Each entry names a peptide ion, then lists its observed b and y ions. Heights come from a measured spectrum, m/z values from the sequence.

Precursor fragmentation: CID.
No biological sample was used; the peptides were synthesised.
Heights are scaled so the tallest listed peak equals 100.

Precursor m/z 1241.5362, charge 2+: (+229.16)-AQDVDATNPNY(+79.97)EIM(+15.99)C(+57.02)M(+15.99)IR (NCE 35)
[758.3882:100] <b5>
[1044.5159:55] <b8>
[544.2928:52] <b3>
[1724.6842:26] <y13>
[1438.5565:25] <y10>
[930.4730:23] <b7>
[643.3613:16] <b4>
[829.4253:15] <b6>
[1027.4069:11] <y16 2+>
[1552.5994:10] <y11>
[1938.7795:8] <y15>
[1627.6838:7] <b12>
[1653.6471:7] <y12>
[1740.7679:7] <b13>
[429.2659:6] <b2>
[1141.5687:6] <b9>
[1498.6412:6] <b11>
[742.3044:5] <y5>
[984.4312:5] <y7>
[1839.7112:5] <y14>
[595.2690:4] <y4>
[920.3592:4] <y14 2+>
[1341.5037:4] <y9>
[855.3885:3] <y6>
[1255.6116:3] <b10>
[862.8458:2] <y13 2+>
[1227.4608:2] <y8>
[1887.8033:2] <b14>
[435.2384:1] <y3>
[969.8934:1] <y15 2+>
[1091.4362:1] <y17 2+>

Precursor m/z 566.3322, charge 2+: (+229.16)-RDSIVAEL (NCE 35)
[500.7849:100] <b7 2+>
[501.2982:54] <b2>
[436.2636:42] <b6 2+>
[400.7450:27] <b5 2+>
[544.3341:23] <y5>
[800.4828:15] <b5>
[871.5199:15] <b6>
[701.4144:8] <b4>
[351.2108:6] <b4 2+>
[1000.5625:5] <b7>
[386.2713:4] <b1>
[261.1445:2] <y2>
[332.1816:2] <y3>
[588.3303:2] <b3>
[631.3661:2] <y6>
[431.2500:1] <y4>

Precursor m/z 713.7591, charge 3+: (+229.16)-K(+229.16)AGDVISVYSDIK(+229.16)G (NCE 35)
[415.7604:100] <b4 2+>
[605.8477:71] <y9 2+>
[565.3527:66] <b7 2+>
[797.4481:65] <b11 2+>
[911.5035:55] <y6>
[614.8869:47] <b8 2+>
[748.4402:43] <y5>
[696.4186:37] <b9 2+>
[521.8367:36] <b6 2+>
[546.3813:36] <y3>
[465.2946:25] <b5 2+>
[661.4082:22] <y4>
[1097.6040:20] <y8>
[433.2972:18] <y2>
[739.9346:16] <b10 2+>
[853.9901:15] <b12 2+>
[1010.5720:10] <y7>
[1309.7565:10] <y10>
[929.5820:7] <b5>
[1042.6661:7] <b6>
[830.5136:6] <b4>
[1210.6881:6] <y9>
[1228.7666:3] <b8>
[456.2554:2] <y6 2+>
[587.4281:2] <b1>
[741.4061:2] <y12 2+>
[1129.6981:2] <b7>
[294.2177:1] <b1 2+>
[329.7362:1] <b2 2+>
[358.2470:1] <b3 2+>

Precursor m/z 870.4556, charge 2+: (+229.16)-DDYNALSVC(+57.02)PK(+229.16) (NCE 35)
[473.3285:100] <y2>
[819.4596:78] <y5>
[921.4515:69] <b6>
[460.2241:64] <b2>
[808.3675:62] <b5>
[633.3591:59] <y3>
[1267.5826:44] <b9>
[1280.6870:42] <y9>
[737.3303:41] <b4>
[1008.4836:38] <b7>
[932.5436:34] <y6>
[376.2757:32] <y1>
[732.4276:27] <y4>
[1107.5520:25] <b8>
[1003.5807:22] <y7>
[1117.6237:18] <y8>
[345.1971:16] <b1>
[623.2874:14] <b3>
[1395.7140:11] <y10>
[640.8472:3] <y9 2+>

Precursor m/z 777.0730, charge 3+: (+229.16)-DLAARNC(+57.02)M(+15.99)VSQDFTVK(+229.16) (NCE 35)
[756.4565:100] <b5>
[723.4603:7] <y4>
[803.8794:6] <b12 2+>
[376.2757:2] <y1>
[576.3918:2] <y3>
[746.3659:2] <b11 2+>
[345.1971:1] <b1>
[475.3441:1] <y2>
[838.4872:1] <y5>
[877.4136:1] <b13 2+>
[993.0109:1] <y15 2+>

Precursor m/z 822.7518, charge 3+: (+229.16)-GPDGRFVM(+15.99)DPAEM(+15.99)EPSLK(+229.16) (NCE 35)
[610.8002:100] <b9 2+>
[802.4872:92] <y5>
[1246.6550:35] <y9>
[499.2714:22] <b3>
[984.4921:22] <y15 2+>
[673.4446:20] <y4>
[897.4055:12] <b14 2+>
[759.3665:10] <b12 2+>
[376.2757:4] <y1>
[949.5226:4] <y6>
[804.3965:2] <y12 2+>
[1045.9899:2] <b17 2+>
[1220.5931:2] <b9>

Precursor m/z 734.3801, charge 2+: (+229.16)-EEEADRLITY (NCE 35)
[803.3621:100] <b5>
[665.3981:95] <y5>
[643.8431:77] <b9 2+>
[593.3193:55] <b8 2+>
[480.2352:54] <b6 2+>
[617.2980:34] <b3>
[851.4622:30] <y7>
[980.5048:26] <y8>
[1109.5474:26] <y9>
[359.2128:25] <b1>
[488.2554:25] <b2>
[536.7772:23] <b7 2+>
[688.3351:16] <b4>
[283.1288:9] <y2>
[780.4250:6] <y6>
[1185.6312:5] <b8>
[959.4631:3] <b6>
[1072.5472:3] <b7>

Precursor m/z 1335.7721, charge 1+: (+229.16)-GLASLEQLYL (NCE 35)
[1041.6141:100] <b8>
[1204.6775:82] <b9>
[928.5301:70] <b7>
[800.4716:33] <b6>
[671.4290:12] <b5>
[558.3448:11] <b4>
[471.3128:6] <b3>
[400.2757:3] <b2>

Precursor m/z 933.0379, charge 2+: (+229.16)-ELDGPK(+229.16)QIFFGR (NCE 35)
[639.8796:100] <y9 2+>
[1278.7520:64] <y9>
[587.3238:55] <b3>
[753.9351:8] <y11 2+>
[359.2128:4] <b1>
[472.2969:4] <b2>
[526.2772:3] <y4>
[817.4713:3] <b10 2+>
[845.9821:3] <b11 2+>
[1221.7306:3] <y8>
[1393.7789:3] <y10>
[1506.8630:3] <y11>
[611.3689:2] <y8 2+>
[644.3453:2] <b4>
[670.4030:2] <b8 2+>
[697.3931:2] <y10 2+>
[743.9371:2] <b9 2+>
[767.4199:2] <y6>
[1124.6777:2] <y7>
[1226.7145:2] <b7>
[1339.7986:2] <b8>
[1690.9569:2] <b11>
[613.8609:1] <b7 2+>
[1486.8669:1] <b9>